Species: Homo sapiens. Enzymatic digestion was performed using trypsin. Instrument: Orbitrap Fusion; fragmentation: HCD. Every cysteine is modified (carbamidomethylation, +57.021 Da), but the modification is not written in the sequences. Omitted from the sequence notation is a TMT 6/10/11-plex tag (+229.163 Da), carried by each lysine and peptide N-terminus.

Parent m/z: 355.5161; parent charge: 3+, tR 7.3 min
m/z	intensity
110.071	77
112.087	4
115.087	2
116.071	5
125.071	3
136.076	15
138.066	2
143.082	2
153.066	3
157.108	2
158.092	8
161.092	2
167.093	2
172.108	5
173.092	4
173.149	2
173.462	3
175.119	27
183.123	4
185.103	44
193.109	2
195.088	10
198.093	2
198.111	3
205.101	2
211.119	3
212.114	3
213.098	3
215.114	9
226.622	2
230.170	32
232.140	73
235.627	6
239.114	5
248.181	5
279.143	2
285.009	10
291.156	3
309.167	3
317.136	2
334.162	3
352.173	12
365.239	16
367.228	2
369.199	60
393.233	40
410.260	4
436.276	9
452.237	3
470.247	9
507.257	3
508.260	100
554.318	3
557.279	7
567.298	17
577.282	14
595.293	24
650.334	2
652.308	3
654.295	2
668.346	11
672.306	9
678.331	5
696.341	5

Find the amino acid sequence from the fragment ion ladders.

Precursor (3+) at m/z 355.5161: neutral mass 1063.526 Da.

y series, C-terminal residue first, counted from water plus a proton (19.018):
y1 175.119: +156.101 = R
y2 232.140: +57.021 = G
y3 369.199: +137.059 = H
y4 470.247: +101.048 = T
y5 557.279: +87.032 = S
y6 672.306: +115.027 = D
Subtract the last y ion from the whole peptide (MH+): 392.23 = Y with the terminal +229.16

b ions, from the N-terminus, starting at a proton (1.007):
b1 393.233: +392.226 = Y with the terminal +229.16
b2 508.260: +115.027 = D
b3 595.293: +87.033 = S
b4 696.341: +101.048 = T
What is left from the last b ion to MH+ less water: 350.18 = an unread stretch

Match: YDSTHGR, calculated mass 1063.525 Da.

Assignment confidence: 99%
Fragment matches: 508.260 = b2+, 110.071 = imm. H, 232.140 = y2+, 369.199 = y3+, 185.103 = y3++, 393.233 = b1+, 230.170 = cleaved tag, 175.119 = y1+, 595.293 = b3+, 567.298 = a3+, 365.239 = a1+, 136.076 = imm. Y, 577.282 = b3-H2O+, 352.173 = y3-NH3+, 668.346 = a4+, 195.088 = internal-HG, 215.114 = y2-NH3+, 470.247 = y4+, 672.306 = y6+, 158.092 = y1-NH3+, 557.279 = y5+, 235.627 = y4++, 239.114 = internal-TH, 696.341 = b4+, 678.331 = b4-H2O+, 112.087 = imm. R-NH3, 211.119 = internal-TH-CO, 452.237 = y4-H2O+, 167.093 = internal-HG-CO, 279.143 = y5++, 157.108 = y1-H2O+, 226.622 = y4-H2O++, 654.295 = y6-H2O+